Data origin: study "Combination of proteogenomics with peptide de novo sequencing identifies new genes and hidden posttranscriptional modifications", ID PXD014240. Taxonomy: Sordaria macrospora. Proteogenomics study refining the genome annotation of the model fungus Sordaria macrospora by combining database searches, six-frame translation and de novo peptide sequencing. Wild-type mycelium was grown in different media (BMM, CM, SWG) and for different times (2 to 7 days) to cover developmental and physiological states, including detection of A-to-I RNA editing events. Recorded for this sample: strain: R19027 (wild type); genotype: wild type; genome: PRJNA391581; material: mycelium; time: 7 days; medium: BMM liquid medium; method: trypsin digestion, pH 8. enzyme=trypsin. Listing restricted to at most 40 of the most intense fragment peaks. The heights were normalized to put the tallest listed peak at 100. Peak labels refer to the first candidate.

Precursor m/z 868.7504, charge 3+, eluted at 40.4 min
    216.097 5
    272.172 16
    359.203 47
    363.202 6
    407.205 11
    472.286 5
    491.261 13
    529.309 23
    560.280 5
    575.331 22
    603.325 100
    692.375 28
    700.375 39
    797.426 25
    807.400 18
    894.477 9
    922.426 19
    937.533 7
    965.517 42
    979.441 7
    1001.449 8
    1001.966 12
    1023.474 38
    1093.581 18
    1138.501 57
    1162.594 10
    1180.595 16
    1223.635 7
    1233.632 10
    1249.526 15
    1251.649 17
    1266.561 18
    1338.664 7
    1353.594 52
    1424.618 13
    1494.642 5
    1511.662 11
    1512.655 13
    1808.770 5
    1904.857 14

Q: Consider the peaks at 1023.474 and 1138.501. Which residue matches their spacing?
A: A residue mass of 115.027, that of aspartate (D), matches the observed gap of 115.027.

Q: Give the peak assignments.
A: int QS at 216.097; y2 at 272.172; y3 at 359.203; int PPPA at 363.202; b3 at 407.205; y4 at 472.286; int PPPAQ at 491.261; y5 at 529.309; a5 at 575.331; b5 at 603.325; y6 at 692.375; b6 at 700.375; b7 at 797.426; y7 at 807.400; b8 at 894.477; y8 at 922.426; b9 at 965.517; y19²⁺ at 1001.449; y9 at 1023.474; b10 at 1093.581; y10 at 1138.501; b11-H2O at 1162.594; b12-H2O at 1233.632; y11-NH3 at 1249.526; b12 at 1251.649; y11 at 1266.561; b13 at 1338.664; y12 at 1353.594; y13 at 1424.618; y14-NH3 at 1494.642; y14 at 1511.662; y14 M+1 at 1512.655; y18 at 1904.857

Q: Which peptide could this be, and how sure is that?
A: SYRPVPPPAQSASQDTDDYGISPR (confident)

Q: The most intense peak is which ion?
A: It is b5 at m/z 603.325: the first 5 residues (SYRPV), charge 1+.

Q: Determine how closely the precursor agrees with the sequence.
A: Using the theoretical m/z of 868.7490, one obtains an error of +1.6 ppm.

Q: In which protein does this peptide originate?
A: Actin cytoskeleton-regulatory complex protein SLA1 (SMACR_00471, A0A8S9A407), residues 241 to 264.